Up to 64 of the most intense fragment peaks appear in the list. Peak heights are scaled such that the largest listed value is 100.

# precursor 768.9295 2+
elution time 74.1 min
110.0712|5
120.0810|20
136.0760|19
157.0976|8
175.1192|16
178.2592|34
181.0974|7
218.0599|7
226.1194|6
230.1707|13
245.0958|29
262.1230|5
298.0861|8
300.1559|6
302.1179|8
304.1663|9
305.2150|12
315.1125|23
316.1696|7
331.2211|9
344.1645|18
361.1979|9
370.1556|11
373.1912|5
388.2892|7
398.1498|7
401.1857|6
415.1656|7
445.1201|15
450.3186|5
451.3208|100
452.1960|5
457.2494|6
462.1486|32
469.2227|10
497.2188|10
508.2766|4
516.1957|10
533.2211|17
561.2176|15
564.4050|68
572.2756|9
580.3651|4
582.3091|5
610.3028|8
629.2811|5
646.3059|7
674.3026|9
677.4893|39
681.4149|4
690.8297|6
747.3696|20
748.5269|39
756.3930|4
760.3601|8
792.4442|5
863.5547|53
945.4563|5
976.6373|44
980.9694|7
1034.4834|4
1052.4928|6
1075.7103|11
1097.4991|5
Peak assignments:
451.3208	y1 +K(+304.21)
564.4050	y2 +I
677.4893	y3 +L
748.5269	y4 +A
863.5547	y5 +D
976.6373	y6 +L
1075.7103	y7 +V
218.0599	b2 +C(+57.02)G
315.1125	b3 +P
462.1486	b4 +M(+15.99)
561.2176	b5 +V
674.3026	b6 +L
398.1498	b4-CH4SO
497.2188	b5-CH4SO
610.3028	b6-CH4SO
533.2211	a5
646.3059	a6
245.0958	internal PM(+15.99)
300.1559	internal LDA
302.1179	internal GPM(+15.99)
344.1645	internal PM(+15.99)V
401.1857	internal GPM(+15.99)V
457.2494	internal PM(+15.99)VL
572.2756	internal PM(+15.99)VLD
305.2150	cleaved tag
Peptide: C(+57.02)GPM(+15.99)VLDALIK(+304.21), probability 99%
Theoretical neutral mass: 1535.8376 Da | Explained intensity: 63% | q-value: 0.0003 | Taxon: Mus musculus

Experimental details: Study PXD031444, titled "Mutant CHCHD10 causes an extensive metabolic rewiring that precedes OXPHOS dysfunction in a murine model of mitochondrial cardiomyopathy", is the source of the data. The material is from Mus musculus. Sample details: material: heart. Enzymatic digestion was performed using trypsin. The instrument in this experiment was Orbitrap Fusion Lumos; ions were fragmented by HCD.